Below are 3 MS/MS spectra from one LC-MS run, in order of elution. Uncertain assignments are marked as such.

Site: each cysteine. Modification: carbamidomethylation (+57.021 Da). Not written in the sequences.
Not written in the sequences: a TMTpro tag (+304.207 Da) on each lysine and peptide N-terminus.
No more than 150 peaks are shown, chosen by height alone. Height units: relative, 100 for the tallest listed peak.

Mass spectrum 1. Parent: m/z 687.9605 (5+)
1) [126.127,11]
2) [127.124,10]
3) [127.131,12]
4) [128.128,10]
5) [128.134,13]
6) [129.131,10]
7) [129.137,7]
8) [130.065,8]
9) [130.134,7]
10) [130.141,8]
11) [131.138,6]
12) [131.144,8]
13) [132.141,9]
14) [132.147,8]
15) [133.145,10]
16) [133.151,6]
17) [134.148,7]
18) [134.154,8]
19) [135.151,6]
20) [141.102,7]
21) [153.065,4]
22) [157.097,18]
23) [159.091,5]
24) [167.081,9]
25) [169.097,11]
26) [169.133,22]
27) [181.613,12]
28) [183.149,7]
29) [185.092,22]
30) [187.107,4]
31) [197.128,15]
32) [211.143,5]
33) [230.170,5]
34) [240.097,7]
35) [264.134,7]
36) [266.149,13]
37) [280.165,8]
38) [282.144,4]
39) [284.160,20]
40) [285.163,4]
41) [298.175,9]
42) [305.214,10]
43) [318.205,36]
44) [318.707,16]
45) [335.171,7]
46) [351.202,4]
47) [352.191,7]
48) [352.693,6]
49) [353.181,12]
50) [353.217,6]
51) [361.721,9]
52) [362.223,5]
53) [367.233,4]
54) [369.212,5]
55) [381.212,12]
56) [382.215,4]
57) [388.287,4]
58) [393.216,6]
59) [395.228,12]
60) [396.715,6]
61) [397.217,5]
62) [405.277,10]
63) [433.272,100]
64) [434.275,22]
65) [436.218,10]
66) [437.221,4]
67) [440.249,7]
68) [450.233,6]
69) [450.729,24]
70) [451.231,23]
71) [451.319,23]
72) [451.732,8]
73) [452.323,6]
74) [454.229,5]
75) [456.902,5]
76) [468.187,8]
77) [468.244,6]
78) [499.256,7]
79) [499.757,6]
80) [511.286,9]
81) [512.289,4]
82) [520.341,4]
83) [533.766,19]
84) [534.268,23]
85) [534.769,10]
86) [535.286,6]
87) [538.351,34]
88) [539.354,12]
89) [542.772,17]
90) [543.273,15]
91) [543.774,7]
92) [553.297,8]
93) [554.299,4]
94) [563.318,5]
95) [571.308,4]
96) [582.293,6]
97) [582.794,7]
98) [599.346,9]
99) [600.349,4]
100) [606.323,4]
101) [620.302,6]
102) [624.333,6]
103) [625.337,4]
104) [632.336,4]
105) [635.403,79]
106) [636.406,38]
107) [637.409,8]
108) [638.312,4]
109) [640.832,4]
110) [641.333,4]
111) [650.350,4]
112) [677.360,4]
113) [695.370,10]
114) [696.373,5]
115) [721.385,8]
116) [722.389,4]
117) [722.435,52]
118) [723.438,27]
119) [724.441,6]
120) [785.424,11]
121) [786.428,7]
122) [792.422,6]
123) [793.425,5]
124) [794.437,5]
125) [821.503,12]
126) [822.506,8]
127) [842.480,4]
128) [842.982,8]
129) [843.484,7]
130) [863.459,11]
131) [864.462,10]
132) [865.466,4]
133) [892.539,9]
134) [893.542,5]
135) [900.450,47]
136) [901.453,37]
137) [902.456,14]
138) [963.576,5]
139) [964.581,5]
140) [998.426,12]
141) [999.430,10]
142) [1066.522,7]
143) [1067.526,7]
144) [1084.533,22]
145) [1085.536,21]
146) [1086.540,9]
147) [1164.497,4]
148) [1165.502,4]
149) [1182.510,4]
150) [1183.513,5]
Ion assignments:
451.319,y1
538.351,y2
635.403,y3
318.205,y3++
722.435,y4
361.721,y4++
821.503,y5
892.539,y6
963.576,y7
842.480,y15++
433.272,b1
998.426,b5
1182.510,b7
520.341,y2-H2O
599.346,b3-H3PO4
785.424,b4-H3PO4
900.450,b5-H3PO4
1084.533,b7-H3PO4
1164.497,b7-H2O
405.277,a1
141.102,int(PA-CO)
157.097,int(PS-CO)
167.081,int(PS-H2O)
169.097,int(PA)
169.133,int(PV-CO)
183.149,int(PL-CO)
185.092,int(PS)
187.107,int(VS)
197.128,int(PV)
211.143,int(PL)
264.134,int(PSP-H2O)
266.149,int(PAP)
280.165,int(TVP-H2O)
282.144,int(PSP)
284.160,int(SPV)
298.175,int(TVP)
353.181,int(PAPS)
369.212,int(TVPA)
381.212,int(PSPV)
395.228,int(PSPL)
440.249,int(PLSAA)
450.233,int(PAPSP)
468.244,int(PSPVS)
511.286,int(PLSAAA)
553.297,int(PSPLSA)
563.318,int(PAPSPL)
571.308,int(PVSSTV)
159.091,immonium W
305.214,intact tag
126.127,tag reporter
127.124,tag reporter
127.131,tag reporter
128.128,tag reporter
128.134,tag reporter
129.131,tag reporter
129.137,tag reporter
130.134,tag reporter
130.141,tag reporter
131.138,tag reporter
131.144,tag reporter
132.141,tag reporter
132.147,tag reporter
133.145,tag reporter
133.151,tag reporter
134.148,tag reporter
134.154,tag reporter
135.151,tag reporter
285.163,int(SPV) M+1
318.707,y3++ M+1
362.223,y4++ M+1
382.215,int(PSPV) M+1
434.275,b1 M+1
452.323,y1 M+1
512.289,int(PLSAAA) M+1
539.354,y2 M+1
554.299,int(PSPLSA) M+1
600.349,b3-H3PO4 M+1
636.406,y3 M+1
637.409,y3 M+2
723.438,y4 M+1
724.441,y4 M+2
786.428,b4-H3PO4 M+1
822.506,y5 M+1
893.542,y6 M+1
901.453,b5-H3PO4 M+1
902.456,b5-H3PO4 M+2
964.581,y7 M+1
999.430,b5 M+1
1085.536,b7-H3PO4 M+1
1086.540,b7-H3PO4 M+2
1165.502,b7-H2O M+1
1183.513,b7 M+1
Leading candidate: QPS[Phospho]WDPSPVSSTVPAPSPLSAAAVSPSK
Probability correct: 99%
Mods: phosphorylation on S3 | Molecular formula: C138[13C]14H242N33[15N]4O50P | Theoretical neutral mass: 3434.7620 Da | Mass error: +1.2 ppm | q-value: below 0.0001 | From protein: Reticulon-4 (RTN4, Q9NQC3)

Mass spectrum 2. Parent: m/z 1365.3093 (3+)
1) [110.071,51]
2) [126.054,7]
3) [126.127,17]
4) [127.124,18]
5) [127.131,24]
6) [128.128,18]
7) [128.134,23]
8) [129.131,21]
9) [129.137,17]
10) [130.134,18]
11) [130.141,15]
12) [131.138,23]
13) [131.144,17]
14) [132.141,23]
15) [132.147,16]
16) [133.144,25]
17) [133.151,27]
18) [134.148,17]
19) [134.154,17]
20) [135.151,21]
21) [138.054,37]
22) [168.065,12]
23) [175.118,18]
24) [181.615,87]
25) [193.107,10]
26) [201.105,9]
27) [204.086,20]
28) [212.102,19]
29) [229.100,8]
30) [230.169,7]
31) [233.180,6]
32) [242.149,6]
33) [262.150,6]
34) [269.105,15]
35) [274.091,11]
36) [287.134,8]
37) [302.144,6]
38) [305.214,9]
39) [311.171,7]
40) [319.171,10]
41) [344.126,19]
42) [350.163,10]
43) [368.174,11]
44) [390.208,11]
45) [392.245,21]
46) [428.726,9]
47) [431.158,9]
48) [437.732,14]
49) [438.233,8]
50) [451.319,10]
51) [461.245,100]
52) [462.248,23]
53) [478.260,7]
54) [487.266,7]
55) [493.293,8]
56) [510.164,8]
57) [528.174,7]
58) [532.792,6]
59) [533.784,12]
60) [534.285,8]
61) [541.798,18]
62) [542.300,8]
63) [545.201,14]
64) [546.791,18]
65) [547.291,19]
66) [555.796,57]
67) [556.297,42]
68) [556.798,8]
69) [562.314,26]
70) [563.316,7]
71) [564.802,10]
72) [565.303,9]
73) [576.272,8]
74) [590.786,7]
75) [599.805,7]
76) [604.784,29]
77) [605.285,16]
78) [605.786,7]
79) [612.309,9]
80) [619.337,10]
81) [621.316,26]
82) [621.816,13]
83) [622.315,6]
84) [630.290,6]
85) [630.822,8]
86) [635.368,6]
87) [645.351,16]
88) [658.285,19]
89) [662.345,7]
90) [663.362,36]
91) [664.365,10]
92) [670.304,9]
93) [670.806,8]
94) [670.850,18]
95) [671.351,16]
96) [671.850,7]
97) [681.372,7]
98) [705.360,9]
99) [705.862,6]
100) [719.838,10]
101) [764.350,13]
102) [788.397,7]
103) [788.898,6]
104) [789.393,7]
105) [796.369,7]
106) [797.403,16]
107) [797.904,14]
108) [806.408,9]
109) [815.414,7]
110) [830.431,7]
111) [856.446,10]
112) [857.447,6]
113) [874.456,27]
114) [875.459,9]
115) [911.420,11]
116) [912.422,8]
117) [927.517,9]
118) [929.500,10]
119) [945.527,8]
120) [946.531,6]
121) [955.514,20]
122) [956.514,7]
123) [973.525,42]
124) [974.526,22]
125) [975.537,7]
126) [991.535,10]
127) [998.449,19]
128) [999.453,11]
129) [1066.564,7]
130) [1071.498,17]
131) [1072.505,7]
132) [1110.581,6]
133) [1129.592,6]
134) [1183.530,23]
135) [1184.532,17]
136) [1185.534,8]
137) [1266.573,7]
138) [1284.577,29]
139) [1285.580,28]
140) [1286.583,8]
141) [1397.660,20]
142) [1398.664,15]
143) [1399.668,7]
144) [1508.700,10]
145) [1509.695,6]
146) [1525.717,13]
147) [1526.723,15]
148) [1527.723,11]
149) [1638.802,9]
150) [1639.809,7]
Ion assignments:
175.118,y1
262.150,y2
319.171,y3
390.208,y4
461.245,y5
576.272,y6
764.350,y8
911.420,y9
998.449,y10
1183.530,y12
1284.577,y13
1397.660,y14
1638.802,y16
392.245,b1
493.293,b2
1071.498,b7
604.784,b8++
670.304,b9++
719.838,b10++
302.144,y3-NH3
1266.573,y13-H2O
562.314,b3-H2O
663.362,b4-H3PO4
874.456,b6-H3PO4
973.525,b7-H3PO4
1110.581,b8-H3PO4
555.796,b8-H3PO4++
621.316,b9-H3PO4++
670.850,b10-H3PO4++
815.414,b13-H3PO4++
201.105,int(PM-CO)
212.102,int(PN)
229.100,int(PM)
242.149,int(IQ)
269.105,int(HM)
287.134,int(TGQ)
311.171,int(PNV)
344.126,int(PMD)
368.174,int(VHM)
431.158,int(PMDS)
545.201,int(PMDSN)
658.285,int(PMDSNL)
110.071,immonium H
305.214,intact tag
126.127,tag reporter
127.124,tag reporter
127.131,tag reporter
128.128,tag reporter
128.134,tag reporter
129.131,tag reporter
129.137,tag reporter
130.134,tag reporter
130.141,tag reporter
131.138,tag reporter
131.144,tag reporter
132.141,tag reporter
132.147,tag reporter
133.144,tag reporter
133.151,tag reporter
134.148,tag reporter
134.154,tag reporter
135.151,tag reporter
462.248,y5 M+1
556.297,b8-H3PO4++ M+1
556.798,b8-H3PO4++ M+2
563.316,b3-H2O M+1
605.285,b8++ M+1
605.786,b8++ M+2
621.816,b9-H3PO4++ M+1
622.315,b9-H3PO4++ M+2
664.365,b4-H3PO4 M+1
670.806,b9++ M+1
671.351,b10-H3PO4++ M+1
671.850,b10-H3PO4++ M+2
875.459,b6-H3PO4 M+1
912.422,y9 M+1
974.526,b7-H3PO4 M+1
975.537,b7-H3PO4 M+2
999.453,y10 M+1
1072.505,b7 M+1
1184.532,y12 M+1
1185.534,y12 M+2
1285.580,y13 M+1
1286.583,y13 M+2
1398.664,y14 M+1
1399.668,y14 M+2
1639.809,y16 M+1
Leading candidate: STST[Phospho]PNVHMVSTTAPMDSNLIQLTGQSFSTDAAGSR
Probability correct: 55%
Not ruled out: STS[Phospho]TPNVHMVSTTAPMDSNLIQLTGQSFSTDAAGSR 45%
The peaks do not settle the modification site.
From protein: Serine/threonine-protein kinase A-Raf (ARAF, P10398)

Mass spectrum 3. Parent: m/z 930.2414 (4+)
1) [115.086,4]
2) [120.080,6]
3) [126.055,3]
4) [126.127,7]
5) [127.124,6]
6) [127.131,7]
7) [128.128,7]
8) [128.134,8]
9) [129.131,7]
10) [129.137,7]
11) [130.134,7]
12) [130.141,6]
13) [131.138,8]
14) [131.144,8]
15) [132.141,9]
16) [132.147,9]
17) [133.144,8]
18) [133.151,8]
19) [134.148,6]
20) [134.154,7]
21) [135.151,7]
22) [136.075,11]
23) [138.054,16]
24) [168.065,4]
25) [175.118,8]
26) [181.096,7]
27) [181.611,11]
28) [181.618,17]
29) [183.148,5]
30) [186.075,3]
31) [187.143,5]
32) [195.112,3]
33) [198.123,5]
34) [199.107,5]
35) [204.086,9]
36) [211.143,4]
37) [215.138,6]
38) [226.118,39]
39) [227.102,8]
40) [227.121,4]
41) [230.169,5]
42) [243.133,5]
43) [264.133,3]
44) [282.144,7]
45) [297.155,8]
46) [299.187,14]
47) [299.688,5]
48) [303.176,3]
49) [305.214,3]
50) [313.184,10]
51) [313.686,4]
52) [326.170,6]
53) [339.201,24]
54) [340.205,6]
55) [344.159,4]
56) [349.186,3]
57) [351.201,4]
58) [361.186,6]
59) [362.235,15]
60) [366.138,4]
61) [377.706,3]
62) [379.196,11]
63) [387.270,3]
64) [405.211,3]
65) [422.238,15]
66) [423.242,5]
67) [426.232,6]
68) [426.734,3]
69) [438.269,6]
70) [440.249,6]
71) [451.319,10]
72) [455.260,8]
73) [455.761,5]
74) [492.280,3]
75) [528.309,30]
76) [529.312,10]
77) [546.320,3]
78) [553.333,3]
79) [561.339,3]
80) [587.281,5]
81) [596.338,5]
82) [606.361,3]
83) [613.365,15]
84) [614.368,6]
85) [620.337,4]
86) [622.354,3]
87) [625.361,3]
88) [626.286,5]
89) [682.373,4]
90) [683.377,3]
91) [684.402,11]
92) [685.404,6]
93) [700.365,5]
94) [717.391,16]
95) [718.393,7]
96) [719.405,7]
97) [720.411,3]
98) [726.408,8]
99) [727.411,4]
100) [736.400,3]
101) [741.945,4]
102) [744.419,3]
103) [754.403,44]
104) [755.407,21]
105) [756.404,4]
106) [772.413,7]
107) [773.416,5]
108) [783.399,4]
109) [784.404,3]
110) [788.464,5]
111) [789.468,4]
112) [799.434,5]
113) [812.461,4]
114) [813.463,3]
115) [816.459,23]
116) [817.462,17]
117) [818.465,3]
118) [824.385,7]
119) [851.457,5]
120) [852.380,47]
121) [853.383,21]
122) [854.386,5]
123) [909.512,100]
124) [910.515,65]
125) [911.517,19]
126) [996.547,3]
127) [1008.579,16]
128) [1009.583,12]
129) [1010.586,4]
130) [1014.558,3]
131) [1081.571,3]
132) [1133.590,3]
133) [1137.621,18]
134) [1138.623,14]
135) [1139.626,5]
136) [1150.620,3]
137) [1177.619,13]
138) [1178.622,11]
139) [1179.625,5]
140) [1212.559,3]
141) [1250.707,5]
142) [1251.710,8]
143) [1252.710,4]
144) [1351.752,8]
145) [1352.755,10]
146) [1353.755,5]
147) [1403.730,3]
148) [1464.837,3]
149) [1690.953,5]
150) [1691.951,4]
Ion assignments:
175.118,y1
387.270,y3
613.365,y5
684.402,y6
812.461,y7
909.512,y8
455.260,y8++
1008.579,y9
1137.621,y10
1250.707,y11
1351.752,y12
1464.837,y13
362.235,b1
626.286,b3
852.380,b5
596.338,y5-NH3
528.309,b3-H3PO4
625.361,b4-H3PO4
754.403,b5-H3PO4
851.457,b6-H3PO4
1212.559,b9-H2O
824.385,a5
181.096,int(PT-H2O)
183.148,int(PL-CO)
187.143,int(LT-CO)
195.112,int(PP)
198.123,int(PQ-CO)
199.107,int(PT)
211.143,int(PL)
215.138,int(LT)
226.118,int(PQ)
227.102,int(PE)
243.133,int(LE)
264.133,int(PPS-H2O)
282.144,int(PPS)
297.155,int(PQA)
326.170,int(EVP)
339.201,int(PLQ)
379.196,int(PPPS)
426.232,int(SPLQ)
438.269,int(PLQV)
440.249,int(PQLT)
492.280,int(PPSPL)
553.333,int(PQLTL)
587.281,int(PTYPQ)
620.337,int(PPSPLQ)
622.354,int(PSPLQV)
682.373,int(PQLTLE)
700.365,int(PTYPQL)
136.075,immonium Y
305.214,intact tag
126.127,tag reporter
127.124,tag reporter
127.131,tag reporter
128.128,tag reporter
128.134,tag reporter
129.131,tag reporter
129.137,tag reporter
130.134,tag reporter
130.141,tag reporter
131.138,tag reporter
131.144,tag reporter
132.141,tag reporter
132.147,tag reporter
133.144,tag reporter
133.151,tag reporter
134.148,tag reporter
134.154,tag reporter
135.151,tag reporter
227.121,int(PQ) M+1
340.205,int(PLQ) M+1
455.761,y8++ M+1
529.312,b3-H3PO4 M+1
614.368,y5 M+1
683.377,int(PQLTLE) M+1
685.404,y6 M+1
755.407,b5-H3PO4 M+1
756.404,b5-H3PO4 M+2
813.463,y7 M+1
853.383,b5 M+1
854.386,b5 M+2
910.515,y8 M+1
911.517,y8 M+2
1009.583,y9 M+1
1010.586,y9 M+2
1138.623,y10 M+1
1139.626,y10 M+2
1352.755,y12 M+1
1353.755,y12 M+2
Leading candidate: GPS[Phospho]PEPPPSPLQVPTYPQLTLEVPQAPEVLR
Probability correct: 99%
Mods: phosphorylation on S3 | Molecular formula: C161[13C]7H267N38[15N]2O52P | Theoretical neutral mass: 3716.9391 Da | Mass error: -0.7 ppm | From protein: Nck-associated protein 5-like (NCKAP5L, Q9HCH0)

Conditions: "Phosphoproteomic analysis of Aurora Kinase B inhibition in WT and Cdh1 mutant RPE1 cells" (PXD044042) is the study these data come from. The sample under study is from Homo sapiens. Proteolysis was carried out with trypsin. The mass spectrometer used was Orbitrap Eclipse, with HCD as the fragmentation method.